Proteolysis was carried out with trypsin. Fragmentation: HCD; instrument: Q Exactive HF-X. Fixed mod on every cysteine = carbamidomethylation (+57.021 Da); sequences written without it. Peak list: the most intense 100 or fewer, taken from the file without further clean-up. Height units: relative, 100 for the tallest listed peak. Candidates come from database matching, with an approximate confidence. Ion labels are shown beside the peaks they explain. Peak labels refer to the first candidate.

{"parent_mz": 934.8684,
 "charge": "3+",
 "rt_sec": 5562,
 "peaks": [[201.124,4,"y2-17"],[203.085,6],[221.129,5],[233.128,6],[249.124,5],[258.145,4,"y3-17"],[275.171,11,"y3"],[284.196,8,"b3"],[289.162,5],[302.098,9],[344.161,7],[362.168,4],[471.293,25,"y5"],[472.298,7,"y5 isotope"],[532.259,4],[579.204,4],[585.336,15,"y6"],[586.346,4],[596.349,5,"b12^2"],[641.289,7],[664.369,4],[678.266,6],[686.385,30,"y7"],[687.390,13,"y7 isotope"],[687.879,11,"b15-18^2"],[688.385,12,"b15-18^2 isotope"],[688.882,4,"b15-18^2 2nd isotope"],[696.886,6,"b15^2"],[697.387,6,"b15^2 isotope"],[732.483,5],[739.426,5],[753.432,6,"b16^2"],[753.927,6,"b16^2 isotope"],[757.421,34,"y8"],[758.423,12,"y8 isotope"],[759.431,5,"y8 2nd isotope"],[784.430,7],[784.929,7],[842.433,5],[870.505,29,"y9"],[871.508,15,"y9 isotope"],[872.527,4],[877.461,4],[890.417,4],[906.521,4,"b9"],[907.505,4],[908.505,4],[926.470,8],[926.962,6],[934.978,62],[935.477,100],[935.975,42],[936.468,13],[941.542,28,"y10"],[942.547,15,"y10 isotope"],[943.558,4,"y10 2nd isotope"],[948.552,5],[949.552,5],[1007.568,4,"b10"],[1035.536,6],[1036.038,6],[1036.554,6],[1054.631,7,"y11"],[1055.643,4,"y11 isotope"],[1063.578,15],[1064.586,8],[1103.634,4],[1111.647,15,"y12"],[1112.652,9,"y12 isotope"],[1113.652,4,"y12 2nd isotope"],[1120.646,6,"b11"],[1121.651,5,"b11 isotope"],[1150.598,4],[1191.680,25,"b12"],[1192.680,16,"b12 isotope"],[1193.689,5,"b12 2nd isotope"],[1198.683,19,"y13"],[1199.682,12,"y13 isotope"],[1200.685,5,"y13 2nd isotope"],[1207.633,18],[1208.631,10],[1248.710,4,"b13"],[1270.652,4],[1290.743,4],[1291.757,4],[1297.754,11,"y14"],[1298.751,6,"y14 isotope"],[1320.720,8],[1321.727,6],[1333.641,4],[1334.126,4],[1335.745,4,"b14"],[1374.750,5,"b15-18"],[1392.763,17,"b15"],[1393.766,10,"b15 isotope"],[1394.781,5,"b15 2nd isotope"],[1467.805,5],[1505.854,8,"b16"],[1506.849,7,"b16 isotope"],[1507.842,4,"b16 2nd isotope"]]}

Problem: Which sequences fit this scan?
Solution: GLLFAPHVATLAGSGIVSGLALATNPVGAK, probability 99%

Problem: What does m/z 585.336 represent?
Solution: Ion y6 is the peak at m/z 585.336: the last 6 residues (NPVGAK), charge 1+.

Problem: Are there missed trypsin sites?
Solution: No missed cleavages.

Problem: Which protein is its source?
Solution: glutamate dehydrogenase (NADP(+)) (GDH1, D8LK56), residues 445 to 474.